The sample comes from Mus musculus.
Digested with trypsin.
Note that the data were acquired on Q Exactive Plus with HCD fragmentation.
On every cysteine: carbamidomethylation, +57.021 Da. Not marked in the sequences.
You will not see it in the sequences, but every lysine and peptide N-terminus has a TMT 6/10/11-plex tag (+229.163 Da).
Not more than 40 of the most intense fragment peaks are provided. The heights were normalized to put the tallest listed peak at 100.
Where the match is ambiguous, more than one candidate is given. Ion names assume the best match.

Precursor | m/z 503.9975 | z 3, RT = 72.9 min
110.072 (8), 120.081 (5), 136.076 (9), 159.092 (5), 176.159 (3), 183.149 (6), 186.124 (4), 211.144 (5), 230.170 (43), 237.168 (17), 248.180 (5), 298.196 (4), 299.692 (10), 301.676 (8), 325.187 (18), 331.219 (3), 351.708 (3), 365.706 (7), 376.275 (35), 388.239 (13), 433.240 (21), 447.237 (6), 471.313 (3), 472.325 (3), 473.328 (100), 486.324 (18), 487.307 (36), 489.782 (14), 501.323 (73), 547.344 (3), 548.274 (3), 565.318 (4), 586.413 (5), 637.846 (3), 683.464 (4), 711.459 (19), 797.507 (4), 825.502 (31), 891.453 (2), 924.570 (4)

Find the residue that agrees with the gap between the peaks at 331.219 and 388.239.
The residue matching the gap of 57.020 is glycine (G), residue mass 57.021.

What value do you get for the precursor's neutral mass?
Using (m/z − 1.00728) × 3, the mass is 1508.971 Da.

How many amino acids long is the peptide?
Its length is 10 residues.

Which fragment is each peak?
376.275 (y1); 473.328 (y2); 237.168 (y2^2); 586.413 (y3); 331.219 (b1); 388.239 (b2); 501.323 (b3); 711.459 (b5); 825.502 (b6); 924.570 (b7); 683.464 (a5); 797.507 (a6); 183.149 (int(IP-CO)); 211.144 (int(IP)); 325.187 (int(PLN)); 230.170 (tag ion)

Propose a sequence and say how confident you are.
- TGIPLNVLPK (prob. 99%)

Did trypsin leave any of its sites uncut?
It has none.

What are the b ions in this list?
b1, b2, b3, b5, b6 and b7.